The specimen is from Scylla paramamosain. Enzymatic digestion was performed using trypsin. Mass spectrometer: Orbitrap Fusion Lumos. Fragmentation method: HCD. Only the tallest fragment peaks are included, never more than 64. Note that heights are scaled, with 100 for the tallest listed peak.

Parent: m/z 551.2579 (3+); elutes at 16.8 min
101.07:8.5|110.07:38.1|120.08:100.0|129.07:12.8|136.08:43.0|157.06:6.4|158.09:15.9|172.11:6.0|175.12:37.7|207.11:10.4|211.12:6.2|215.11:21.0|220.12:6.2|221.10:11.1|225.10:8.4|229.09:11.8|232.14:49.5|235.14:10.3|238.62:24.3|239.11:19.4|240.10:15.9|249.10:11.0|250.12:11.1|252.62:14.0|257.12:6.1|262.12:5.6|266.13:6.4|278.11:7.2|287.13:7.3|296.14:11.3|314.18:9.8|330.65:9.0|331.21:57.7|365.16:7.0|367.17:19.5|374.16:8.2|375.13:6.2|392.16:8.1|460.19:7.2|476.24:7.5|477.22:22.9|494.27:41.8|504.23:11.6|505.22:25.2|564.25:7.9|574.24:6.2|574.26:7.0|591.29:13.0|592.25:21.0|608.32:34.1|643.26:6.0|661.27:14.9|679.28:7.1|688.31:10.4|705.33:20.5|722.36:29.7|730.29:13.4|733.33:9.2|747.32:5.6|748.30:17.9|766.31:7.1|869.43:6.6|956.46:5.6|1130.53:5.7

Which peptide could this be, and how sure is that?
{"QQQHSSSFNNYVGR": "near certain"}

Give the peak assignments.
101.07 [a1], 110.07 [imm(H)], 120.08 [imm(F)], 136.08 [imm(Y)], 158.09 [y1-NH3], 175.12 [y1], 215.11 [y2-NH3], 225.10 [internal HS], 229.09 [internal NN], 232.14 [y2], 239.11 [b2-H2O], 240.10 [b2-NH3], 250.12 [internal NY-CO], 252.62 [b4-H2O++], 257.12 [b2], 262.12 [internal FN], 266.13 [internal QH], 278.11 [internal NY], 296.14 [b5-H2O++], 314.18 [y3-NH3], 331.21 [y3], 367.17 [b3-H2O], 392.16 [internal NNY], 494.27 [y4], 504.23 [b4-H2O], 505.22 [b4-NH3], 591.29 [y5-NH3], 592.25 [b5-NH3], 608.32 [y5], 679.28 [b6-NH3], 705.33 [y6-NH3], 722.36 [y6], 766.31 [b7-NH3], 869.43 [y7], 956.46 [y8], 1130.53 [y10]

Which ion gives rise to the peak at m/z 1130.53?
m/z 1130.53: y10, the last 10 residues (SSSFNNYVGR), charge 1+.

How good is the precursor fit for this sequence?
The calculated m/z comes out at 551.2572, for an error of +1.2 ppm.

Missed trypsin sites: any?
Missed cleavages: none.